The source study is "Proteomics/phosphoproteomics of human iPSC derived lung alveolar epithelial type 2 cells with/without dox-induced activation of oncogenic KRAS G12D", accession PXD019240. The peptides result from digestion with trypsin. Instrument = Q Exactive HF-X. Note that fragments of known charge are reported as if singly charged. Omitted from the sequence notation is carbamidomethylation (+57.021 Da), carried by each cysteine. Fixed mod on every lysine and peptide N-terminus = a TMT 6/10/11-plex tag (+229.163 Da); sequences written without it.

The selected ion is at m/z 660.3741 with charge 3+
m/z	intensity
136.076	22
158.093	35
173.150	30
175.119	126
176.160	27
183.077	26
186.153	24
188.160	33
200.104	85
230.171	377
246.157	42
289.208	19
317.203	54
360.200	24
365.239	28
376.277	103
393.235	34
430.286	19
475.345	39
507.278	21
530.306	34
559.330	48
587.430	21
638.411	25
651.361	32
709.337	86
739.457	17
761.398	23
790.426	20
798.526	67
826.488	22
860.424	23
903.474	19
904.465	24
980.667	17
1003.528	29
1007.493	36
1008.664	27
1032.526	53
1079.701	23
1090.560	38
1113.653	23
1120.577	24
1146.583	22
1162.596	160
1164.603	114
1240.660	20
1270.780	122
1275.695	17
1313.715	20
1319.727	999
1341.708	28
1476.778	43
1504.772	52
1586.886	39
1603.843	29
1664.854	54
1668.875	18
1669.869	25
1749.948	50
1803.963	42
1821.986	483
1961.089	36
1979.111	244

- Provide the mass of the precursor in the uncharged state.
  1978.100 Da, obtained as 3 × (m/z − 1.00728).

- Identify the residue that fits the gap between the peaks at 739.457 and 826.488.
  A difference of 87.031 is observed; it matches serine (S), residue mass 87.032.

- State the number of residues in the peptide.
  Length: 11 residues.

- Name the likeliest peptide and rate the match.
  YNSDKSSTYVK 99%

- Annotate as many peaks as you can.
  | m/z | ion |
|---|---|
| 376.277 | y1 |
| 475.345 | y2 |
| 638.411 | y3 |
| 739.457 | y4 |
| 826.488 | y5 |
| 1270.780 | y7 |
| 1586.886 | y10 |
| 393.235 | b1 |
| 507.278 | b2 |
| 709.337 | b4 |
| 1240.660 | b7 |
| 1341.708 | b8 |
| 1504.772 | b9 |
| 1603.843 | b10 |
| 365.239 | a1 |
| 1313.715 | a8 |
| 1476.778 | a9 |
| 1979.111 | p |
| 136.076 | Imm-Y |
| 230.171 | tag ion |

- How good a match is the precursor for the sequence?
  The error is +1.3 ppm relative to the theoretical m/z of 660.3733.